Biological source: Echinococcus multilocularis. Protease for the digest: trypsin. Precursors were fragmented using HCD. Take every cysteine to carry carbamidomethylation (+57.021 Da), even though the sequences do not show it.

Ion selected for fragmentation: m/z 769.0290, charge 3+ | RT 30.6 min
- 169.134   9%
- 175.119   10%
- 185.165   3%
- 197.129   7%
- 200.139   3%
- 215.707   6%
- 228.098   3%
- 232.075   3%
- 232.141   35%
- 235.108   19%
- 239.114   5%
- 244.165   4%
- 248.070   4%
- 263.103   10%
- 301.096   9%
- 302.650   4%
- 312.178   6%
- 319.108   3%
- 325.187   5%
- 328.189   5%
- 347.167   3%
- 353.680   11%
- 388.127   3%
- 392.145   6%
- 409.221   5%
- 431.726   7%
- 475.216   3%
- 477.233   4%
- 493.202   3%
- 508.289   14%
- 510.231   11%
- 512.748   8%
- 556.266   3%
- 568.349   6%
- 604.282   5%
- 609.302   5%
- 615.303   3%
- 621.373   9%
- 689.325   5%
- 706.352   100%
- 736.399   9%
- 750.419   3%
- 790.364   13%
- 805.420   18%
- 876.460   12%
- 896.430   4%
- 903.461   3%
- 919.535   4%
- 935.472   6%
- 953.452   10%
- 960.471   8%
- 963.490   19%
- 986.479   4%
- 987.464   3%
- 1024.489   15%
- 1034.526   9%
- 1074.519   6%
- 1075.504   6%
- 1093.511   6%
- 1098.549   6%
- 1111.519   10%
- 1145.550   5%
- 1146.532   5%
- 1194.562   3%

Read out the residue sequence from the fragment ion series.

With a charge of 3+, the precursor at m/z 769.0290 amounts to 2304.065 Da as a neutral molecule.

We read the y series from the C-terminus, starting from water plus a proton (19.018):
y1 175.119: +156.101 = R
y2 232.141: +57.022 = G
y3 347.167: +115.026 = D
y4 510.231: +163.064 = Y
y5 609.302: +99.071 = V
y6 706.352: +97.050 = P
y7 805.420: +99.068 = V
y8 876.460: +71.040 = A
y9 963.490: +87.030 = S
y10 1034.526: +71.036 = A
y11 1194.562: +160.036 = C(+57.02)
Gap from the last y ion to MH+: 1110.51 = an open gap

b ions in order from the N-terminus, measured from a proton (1.007):
b2 239.114: +238.107 = maybe H + T; order not shown
b4 409.221: +170.107 = maybe A + V, or G + L/I; order not shown
b5 508.289: +99.068 = V
b6 621.373: +113.084 = L/I
b7 736.399: +115.026 = D
b8 896.430: +160.031 = C(+57.02)
b9 953.452: +57.022 = G
b10 1024.489: +71.037 = A
b11 1111.519: +87.030 = S

These steps get as far as (238.107 Da)(170.107 Da)VLDCGASCASAVPVYDGR, leaving the gaps open. L is written for L/I.

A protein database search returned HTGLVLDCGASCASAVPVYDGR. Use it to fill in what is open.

Gap 238.107 -> HT (238.107)
Gap 170.107 -> GL (170.106)
Whole peptide: calculated 2304.063 Da, measured 2304.065.

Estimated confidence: 0.99
Peak assignments:
169.13 internal VP-CO
175.12 y1
197.13 internal VP
232.08 internal CA
232.14 y2
239.11 b2
248.07 internal SC
301.10 internal ASC-H2O
319.11 internal ASC
328.19 internal VLD
347.17 y3
353.68 y6²⁺
409.22 b4
475.22 internal PVYD
477.23 b9²⁺
493.20 y4-NH3
508.29 b5
510.23 y4
512.75 b10²⁺
556.27 b11²⁺
609.30 y5
621.37 b6
689.33 y6-NH3
706.35 y6
736.40 b7
805.42 y7
876.46 y8
896.43 b8
953.45 b9
963.49 y9
1024.49 b10
1034.53 y10
1075.50 y21-H2O²⁺
1093.51 b11-H2O
1111.52 b11
1194.56 y11
Likely also present: DFEANGIWYEHR, 2+, precursor 768.85. Ions: b2 263.10, y2 312.18, b3 392.15, y4 604.28, y5 790.36, y7 960.47, y8 1074.52, y9 1145.55